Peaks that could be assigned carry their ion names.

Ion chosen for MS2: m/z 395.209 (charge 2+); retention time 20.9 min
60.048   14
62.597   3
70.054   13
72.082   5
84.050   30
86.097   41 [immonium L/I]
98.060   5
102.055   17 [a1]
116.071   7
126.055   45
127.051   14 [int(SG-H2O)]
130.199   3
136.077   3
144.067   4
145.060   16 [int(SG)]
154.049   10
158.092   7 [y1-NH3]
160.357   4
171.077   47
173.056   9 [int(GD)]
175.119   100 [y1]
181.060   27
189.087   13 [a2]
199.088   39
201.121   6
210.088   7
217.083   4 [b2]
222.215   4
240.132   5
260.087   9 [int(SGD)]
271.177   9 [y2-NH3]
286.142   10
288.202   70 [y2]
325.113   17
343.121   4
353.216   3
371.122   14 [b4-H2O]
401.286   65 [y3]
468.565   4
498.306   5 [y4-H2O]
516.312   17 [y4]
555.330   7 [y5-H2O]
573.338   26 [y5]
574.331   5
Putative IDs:
1) ESGDLIR	secure
Modified residues: none | Bonds covered: 5 of 6 | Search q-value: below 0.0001 | Protein: Ribonuclease J (rnj, A0A0H2ZMS9) | Location: 497-503 | Protein's organism: Streptococcus pneumoniae | Measured neutral mass: 788.403 Da | Residues the ladder does not order: E1-S2

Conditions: Species in the dataset: Streptococcus pneumoniae TIGR4 and Streptococcus pneumoniae D39. Cell lysates of Streptococcus pneumoniae strains TIGR4, a TIGR4 prp deletion mutant and D39 were fractionated by size-exclusion chromatography to identify an unknown protease. Protein bands from SDS-PAGE of the collected fractions were excised and identified by LC-MS/MS. Recorded for this sample: strain: D39; genotype: wild type; material: cell lysate; extract: size-exclusion fractions 4-5, >10 kDa, SDS-PAGE band. Proteolytic enzyme: trypsin. Spectra from Q Exactive HF.